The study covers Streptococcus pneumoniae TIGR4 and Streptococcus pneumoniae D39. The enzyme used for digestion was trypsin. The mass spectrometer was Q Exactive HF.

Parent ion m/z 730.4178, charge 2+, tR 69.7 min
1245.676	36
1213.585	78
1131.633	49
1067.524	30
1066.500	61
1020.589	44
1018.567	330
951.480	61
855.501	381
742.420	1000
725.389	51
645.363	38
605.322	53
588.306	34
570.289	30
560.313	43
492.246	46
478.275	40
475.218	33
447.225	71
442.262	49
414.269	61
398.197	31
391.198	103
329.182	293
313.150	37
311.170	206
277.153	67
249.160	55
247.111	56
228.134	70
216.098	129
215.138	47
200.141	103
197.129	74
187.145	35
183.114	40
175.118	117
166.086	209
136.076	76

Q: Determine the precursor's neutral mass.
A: 1458.821 Da, where the mass equals 2 times (m/z − 1.00728).

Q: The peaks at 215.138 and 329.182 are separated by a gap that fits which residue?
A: Gap 114.044: asparagine (N), residue mass 114.043.

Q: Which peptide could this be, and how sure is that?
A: ITNLYLPSGGVGLR
Match probability: 0.99

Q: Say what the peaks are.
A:
ion	m/z
y8	742.420
y9	855.501
y10	1018.567
b3	329.182
b3-H2O	311.170
internal TN	216.098
y1	175.118
internal NLY	391.198
Imm-Y	136.076
b2-H2O	197.129
internal NL	228.134
internal LY	277.153
a4	414.269
internal LY-CO	249.160
b5	605.322
y8-NH3	725.389
b4	442.262
y11	1131.633
b2	215.138
internal TNLY	492.246
y7	645.363
y12	1245.676
a2	187.145
b5-NH3	588.306

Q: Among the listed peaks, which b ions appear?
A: b2, b3, b4 and b5.

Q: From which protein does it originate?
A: Biotin carboxylase (accC, A0A0H2ZNI3, Streptococcus pneumoniae), residues 356 to 369.

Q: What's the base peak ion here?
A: The peak at m/z 742.420 comes from y8, that is, the last 8 residues (PSGGVGLR), charge 1+.